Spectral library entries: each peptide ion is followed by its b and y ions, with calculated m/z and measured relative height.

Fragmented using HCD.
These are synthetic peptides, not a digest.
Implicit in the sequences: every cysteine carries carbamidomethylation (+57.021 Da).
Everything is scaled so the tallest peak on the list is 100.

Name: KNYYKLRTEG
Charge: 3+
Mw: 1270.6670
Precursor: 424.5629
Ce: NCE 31
masses: [136.074,243.145,306.130,352.208,406.208,433.740,462.231,515.272,569.272,572.293,575.315,703.410,866.473]
heights: [65,5,3,8,7,9,34,13,2,20,100,50,39]
label: ["immonium Y","b2","y3","y6^2","b3","y7^2","y4","y8^2","b4","y9^2","y5","y6","y7"]

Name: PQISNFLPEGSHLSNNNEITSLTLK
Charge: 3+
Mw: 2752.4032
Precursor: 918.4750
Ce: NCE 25
masses: [226.119,339.203,361.245,426.235,540.278,654.323,662.408,687.346,710.865,754.381,792.423,800.430,864.450,977.497,1034.039,1107.574,1208.111,1246.664,1264.653,1333.696,1446.780]
heights: [83,43,9,13,9,13,9,17,17,9,9,22,13,100,35,13,48,4,48,17,9]
label: ["b2","b3","y3","b4","b5","b12^2","y6","b6","b13^2","b14^2","y14^2","b7","y16^2","y18^2","y19^2","y20^2","y22^2","y11","y23^2","y12","y13"]

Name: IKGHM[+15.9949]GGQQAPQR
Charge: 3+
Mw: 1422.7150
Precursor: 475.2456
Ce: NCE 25
masses: [175.119,200.619,242.186,364.196,400.230,413.205,471.267,477.235,494.735,512.753,591.775,599.326,655.823,727.385]
heights: [5,18,7,5,100,35,37,54,18,65,78,34,43,5]
label: ["y1","y3^2","b2","y6^2","y3","b8^2","y4","b9^2","y9^2","b10^2","y11^2","y5","y12^2","y6"]

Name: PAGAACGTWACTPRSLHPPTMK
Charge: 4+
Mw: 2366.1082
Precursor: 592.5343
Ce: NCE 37
masses: [147.113,169.097,226.119,278.153,287.157,297.156,368.193,379.201,476.254,528.224,573.307,582.321,585.245,632.845,686.293,710.365,712.860,748.379,841.419,891.943,897.912,920.453,1000.469]
heights: [13,17,21,12,6,22,19,4,22,3,100,5,5,4,5,4,10,26,15,2,2,7,3]
label: ["y1","b2","b3","y2","y5^2","b4","b5","y3","y4","b6","y5","y10^2","b7","y11^2","b8","y6","y12^2","y13^2","y14^2","y15^2","b17^2","y16^2","y17^2"]

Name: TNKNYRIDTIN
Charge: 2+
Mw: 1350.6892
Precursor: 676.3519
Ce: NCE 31
masses: [133.061,216.098,246.145,458.236,503.259,553.783,568.807,610.325,625.828,731.405,890.484,894.468,1005.511,1008.511,1106.559,1136.606,1219.643]
heights: [100,42,26,19,40,74,37,40,16,16,12,42,53,70,42,30,21]
label: ["y1","b2","y2","b4","b8^2","b9^2","y9^2","b10^2","y10^2","y6","b7","y7","b8","y8","b9","y9","b10"]

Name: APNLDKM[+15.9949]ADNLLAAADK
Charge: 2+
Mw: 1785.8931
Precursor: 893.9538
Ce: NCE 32
masses: [147.113,169.097,262.140,283.140,333.177,396.224,404.214,475.251,511.251,543.748,588.335,600.290,638.832,639.346,656.832,692.350,696.345,701.419,727.869,752.887,763.388,786.381,809.909,815.462,857.419,858.435,930.489,972.445,1001.526,1086.488,1148.562,1199.573,1276.657,1312.657,1383.694,1391.683,1454.731,1504.768,1618.811,1640.795]
heights: [55,23,76,50,84,32,100,98,56,13,35,30,13,27,12,7,7,12,2,7,2,11,11,30,10,28,17,12,40,12,24,13,17,12,9,18,6,5,5,2]
label: ["y1","b2","y2","b3","y3","b4","y4","y5","b5","b10^2","y6","b11^2","y12^2","b6","b12^2","b13^2","y13^2","y7","b14^2","y14^2","b15^2","b7","y15^2","y8","b8","y16^2","y9","b9","y10","b10","y11","b11","y12","b12","b13","y13","b14","y14","y15","b16"]

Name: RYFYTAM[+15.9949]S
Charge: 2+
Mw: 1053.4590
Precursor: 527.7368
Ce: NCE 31
masses: [106.050,253.085,320.172,324.122,366.179,425.170,467.240,630.303,731.351,802.388,949.424]
heights: [7,34,2,4,4,2,11,22,33,100,6]
label: ["y1","y2","b2","y3","b5^2","y4","b3","b4","b5","b6","b7"]

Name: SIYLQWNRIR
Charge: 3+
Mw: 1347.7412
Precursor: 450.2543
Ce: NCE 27
masses: [175.119,201.123,436.746,493.288,574.820,631.362]
heights: [2,5,5,11,100,1]
label: ["y1","b2","y6^2","y7^2","y8^2","y9^2"]

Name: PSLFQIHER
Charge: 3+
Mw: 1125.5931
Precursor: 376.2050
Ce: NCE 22
masses: [175.119,185.092,221.114,277.656,298.176,304.162,341.685,412.227,415.219,441.220,445.245,471.761,476.748,515.277,554.305,573.303,682.363,686.387,829.432]
heights: [8,12,11,4,5,16,5,2,49,46,6,39,2,100,27,11,21,2,18]
label: ["y1","b2","y3^2","y4^2","b3","y2","y5^2","b7^2","y6^2","y3","b4","y7^2","b8^2","y8^2","y4","b5","y5","b6","y6"]

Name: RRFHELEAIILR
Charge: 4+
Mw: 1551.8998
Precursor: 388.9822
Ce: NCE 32
masses: [175.119,288.203,299.172,363.693,401.287,420.235,484.757,514.371,520.275,576.817,585.408]
heights: [31,31,8,29,52,16,100,8,26,3,3]
label: ["y1","y2","b4^2","b5^2","y3","b6^2","b7^2","y4","b8^2","b9^2","y5"]

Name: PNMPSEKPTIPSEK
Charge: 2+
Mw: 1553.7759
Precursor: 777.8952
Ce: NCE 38
masses: [147.113,212.103,276.155,343.143,363.187,460.240,573.324,606.827,640.321,674.372,771.425,784.366,899.520,1095.550,1115.594,1212.647]
heights: [9,100,6,14,10,56,2,4,3,2,26,2,3,2,3,13]
label: ["y1","b2","y2","b3","y3","y4","y5","y11^2","b12^2","y6","y7","b7","y8","b10","y10","y11"]

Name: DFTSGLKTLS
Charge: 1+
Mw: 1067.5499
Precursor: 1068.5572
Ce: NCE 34
masses: [219.134,263.103,320.182,364.150,448.277,451.182,508.204,561.361,618.382,621.288,705.414,749.383,850.430,953.530,963.515]
heights: [2,35,2,40,87,4,70,8,13,56,13,11,100,6,30]
label: ["y2","b2","y3","b3","y4","b4","b5","y5","y6","b6","y7","b7","b8","y9","b9"]

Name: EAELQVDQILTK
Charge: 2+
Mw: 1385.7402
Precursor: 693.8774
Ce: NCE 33
masses: [147.113,201.087,248.160,330.130,361.245,443.214,472.774,474.329,529.316,571.272,602.387,717.414,816.483,944.541,1026.510,1057.625,1186.668]
heights: [20,49,42,67,43,9,2,19,3,6,26,71,100,69,2,35,11]
label: ["y1","b2","y2","b3","y3","b4","y8^2","y4","y9^2","b5","y5","y6","y7","y8","b9","y9","y10"]

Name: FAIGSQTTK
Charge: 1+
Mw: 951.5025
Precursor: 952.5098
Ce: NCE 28
masses: [147.113,219.113,248.160,332.197,349.208,389.218,476.250,477.267,564.299,604.309,621.320,705.357,734.404,805.441,806.404]
heights: [4,13,5,10,27,8,10,28,35,18,100,22,87,14,10]
label: ["y1","b2","y2","b3","y3","b4","b5","y4","y5","b6","y6","b7","y7","y8","b8"]